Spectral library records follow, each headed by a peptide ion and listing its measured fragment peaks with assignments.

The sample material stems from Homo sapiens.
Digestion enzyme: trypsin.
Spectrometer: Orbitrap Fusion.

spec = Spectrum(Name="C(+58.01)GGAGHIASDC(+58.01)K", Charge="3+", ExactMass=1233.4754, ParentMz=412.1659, peak_mz=[110.071, 116.017, 120.081, 127.078, 127.087, 129.067, 129.102, 130.087, 134.027, 136.076, 146.027, 147.113, 152.148, 155.082, 157.098, 167.094, 169.097, 173.038, 173.470, 175.120, 186.125, 187.108, 189.248, 191.050, 195.088, 199.181, 201.034, 204.135, 207.114, 226.119, 239.115, 240.136, 251.151, 252.111, 255.081, 258.147, 266.125, 276.158, 288.204, 290.119, 295.154, 300.123, 303.124, 308.129, 308.169, 323.147, 344.645, 352.177, 358.162, 362.195, 376.176, 394.187, 394.683, 401.290, 408.240, 416.190, 444.701, 460.278, 480.705, 493.240, 510.192, 512.321, 521.263, 526.187, 530.334, 532.763, 541.766, 554.297, 565.576, 581.231, 582.227, 583.331, 589.321, 597.231, 631.387, 650.308, 694.304, 706.890, 710.313, 726.382, 783.405, 787.362, 807.360, 839.361, 898.437, 985.461], y=[785, 147, 241, 65, 976, 93, 999, 496, 463, 175, 115, 568, 57, 308, 175, 92, 130, 117, 790, 420, 140, 171, 80, 116, 252, 128, 95, 288, 109, 77, 133, 123, 98, 81, 83, 155, 133, 153, 252, 154, 131, 82, 200, 599, 136, 138, 75, 86, 89, 87, 122, 238, 110, 426, 106, 127, 109, 191, 86, 131, 198, 147, 113, 132, 274, 90, 233, 94, 79, 312, 96, 109, 104, 145, 117, 182, 249, 78, 145, 88, 149, 238, 98, 111, 143, 297], ann=["imm. H", "", "", "", "", "", "y1-H2O", "y1-NH3", "a1", "", "", "y1", "", "", "", "", "", "", "", "", "", "", "", "a2", "", "", "b2-H2O", "", "", "", "", "", "", "", "", "", "internal-AGH", "", "", "y2-H2O", "", "", "", "y2", "", "internal-GAGH", "", "", "", "", "", "", "", "", "", "y7++", "y8++", "", "", "", "y4", "", "", "", "", "", "", "", "", "y5", "", "", "", "", "", "", "y6", "", "", "", "", "", "", "", "", ""])
Confidence: 99%

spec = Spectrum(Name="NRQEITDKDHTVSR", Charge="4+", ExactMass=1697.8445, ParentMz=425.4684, peak_mz=[110.071, 129.102, 130.087, 147.113, 149.004, 149.026, 158.093, 171.076, 173.129, 173.468, 175.119, 189.088, 197.129, 215.139, 217.082, 226.119, 230.114, 242.119, 244.131, 245.126, 250.633, 253.095, 254.126, 262.152, 264.631, 269.161, 271.152, 291.163, 293.664, 300.168, 339.672, 343.162, 348.678, 357.682, 361.221, 365.160, 371.215, 382.188, 392.215, 396.201, 399.212, 403.713, 412.723, 413.225, 414.216, 421.729, 436.725, 440.264, 442.198, 444.259, 460.207, 462.270, 470.238, 472.252, 479.246, 483.236, 489.270, 493.231, 494.204, 500.261, 501.256, 501.748, 507.755, 511.231, 511.757, 512.246, 520.765, 528.256, 529.769, 531.281, 537.316, 555.299, 557.791, 569.274, 581.319, 582.312, 586.319, 596.794, 597.277, 599.330, 605.302, 619.304, 624.320, 641.342, 696.346, 710.527, 714.359, 790.372, 825.598, 839.720, 842.458, 844.101, 855.487, 857.420, 863.702, 867.247, 910.892, 925.041, 957.478, 1023.516], y=[162, 373, 28, 49, 37, 41, 29, 65, 53, 52, 147, 36, 30, 31, 37, 103, 53, 27, 65, 47, 69, 48, 84, 188, 57, 36, 208, 65, 35, 53, 28, 28, 57, 44, 158, 27, 53, 46, 38, 48, 260, 43, 123, 125, 30, 232, 48, 37, 56, 35, 64, 275, 90, 45, 164, 53, 133, 27, 27, 259, 178, 55, 34, 149, 53, 66, 164, 999, 431, 41, 90, 27, 79, 44, 155, 49, 86, 30, 47, 342, 31, 36, 30, 80, 76, 42, 314, 39, 39, 75, 52, 32, 37, 31, 30, 29, 27, 40, 42, 27], ann=["imm. H", "", "", "", "", "", "y1-NH3", "", "", "", "y1", "internal-TD-CO", "internal-IT-H2O", "internal-IT", "internal-TD", "", "", "", "internal-DK", "y2-NH3", "", "internal-DH", "b2-NH3", "y2", "b4++", "", "b2", "y5-H2O++", "", "y5++", "", "", "y6-H2O++", "y6++", "y3", "", "a3", "b3-NH3", "", "internal-RQE-H2O", "b3", "", "y7-H2O++", "y7-H2O++ isotope", "internal-RQE", "y7++", "", "", "", "y4-H2O", "internal-TDKD", "y4", "y8-H2O++", "", "y8++", "", "", "", "", "a4", "", "", "", "b4-NH3", "", "", "y9-H2O++", "b4", "y9++", "", "", "", "", "", "y5-H2O", "", "", "", "", "y5", "", "b10++", "b5-NH3", "b5", "y6-H2O", "", "y6", "", "", "", "y7", "", "", "b7", "", "", "", "", "y8", ""])
Confidence: 99%